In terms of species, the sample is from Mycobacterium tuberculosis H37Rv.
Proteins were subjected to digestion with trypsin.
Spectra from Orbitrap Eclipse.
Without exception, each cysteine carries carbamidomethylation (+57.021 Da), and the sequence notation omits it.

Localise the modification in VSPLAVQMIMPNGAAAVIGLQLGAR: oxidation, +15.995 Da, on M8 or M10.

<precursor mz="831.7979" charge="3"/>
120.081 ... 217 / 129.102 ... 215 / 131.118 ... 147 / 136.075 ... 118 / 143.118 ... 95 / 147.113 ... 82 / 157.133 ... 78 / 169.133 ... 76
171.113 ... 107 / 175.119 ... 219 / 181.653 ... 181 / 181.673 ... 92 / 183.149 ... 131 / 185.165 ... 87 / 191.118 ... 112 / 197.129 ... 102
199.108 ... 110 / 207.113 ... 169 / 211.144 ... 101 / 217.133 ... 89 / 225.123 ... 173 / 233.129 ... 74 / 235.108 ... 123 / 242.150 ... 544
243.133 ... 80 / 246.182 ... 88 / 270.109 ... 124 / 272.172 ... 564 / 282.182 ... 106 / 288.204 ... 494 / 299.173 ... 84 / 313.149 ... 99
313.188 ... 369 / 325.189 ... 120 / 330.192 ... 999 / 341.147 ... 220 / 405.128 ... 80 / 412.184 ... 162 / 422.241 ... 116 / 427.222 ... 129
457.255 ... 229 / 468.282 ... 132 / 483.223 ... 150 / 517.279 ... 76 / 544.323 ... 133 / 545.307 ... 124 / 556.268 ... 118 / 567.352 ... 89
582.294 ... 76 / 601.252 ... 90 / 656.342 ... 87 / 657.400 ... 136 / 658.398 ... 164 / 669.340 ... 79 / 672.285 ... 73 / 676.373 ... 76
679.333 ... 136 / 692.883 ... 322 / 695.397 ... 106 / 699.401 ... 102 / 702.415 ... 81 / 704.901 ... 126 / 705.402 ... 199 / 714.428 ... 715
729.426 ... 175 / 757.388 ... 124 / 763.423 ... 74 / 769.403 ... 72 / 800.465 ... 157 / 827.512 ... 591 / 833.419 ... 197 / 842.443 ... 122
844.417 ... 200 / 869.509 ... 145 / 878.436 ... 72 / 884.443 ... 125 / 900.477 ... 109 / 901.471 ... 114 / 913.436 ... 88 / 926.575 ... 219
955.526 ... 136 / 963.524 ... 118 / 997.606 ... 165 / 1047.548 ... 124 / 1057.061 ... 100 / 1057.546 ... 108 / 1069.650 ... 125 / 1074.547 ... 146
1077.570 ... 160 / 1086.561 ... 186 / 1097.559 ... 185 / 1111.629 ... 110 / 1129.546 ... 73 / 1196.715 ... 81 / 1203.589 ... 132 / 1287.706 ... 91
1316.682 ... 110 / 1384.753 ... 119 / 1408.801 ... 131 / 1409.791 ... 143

M8 is the modified position, so the peptide reads VSPLAVQM(ox)IMPNGAAAVIGLQLGAR. It is M8, and not M10, that fits b8 at 842.443 and b9 at 955.526.

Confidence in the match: 0.98
Annotated peaks:
- y1, 175.12
- b5, 468.28
- y5, 544.32
- b6, 567.35
- y6, 657.40
- b7, 695.40
- y7, 714.43
- y8, 827.51
- b8, 842.44
- y9, 926.58
- b9, 955.53
- y10, 997.61
- b10, 1086.56
- y13, 1196.72
Looks chimeric with: KIIESGAIGLEPPLNYAALAADIR, 3+, precursor 832.47. Ions: y2 288.20, y5 545.31, b7 699.40, y7 729.43, y8 800.47, b9 869.51, y9 963.52, y10 1077.57, b11 1111.63, y12 1287.71, y13 1384.75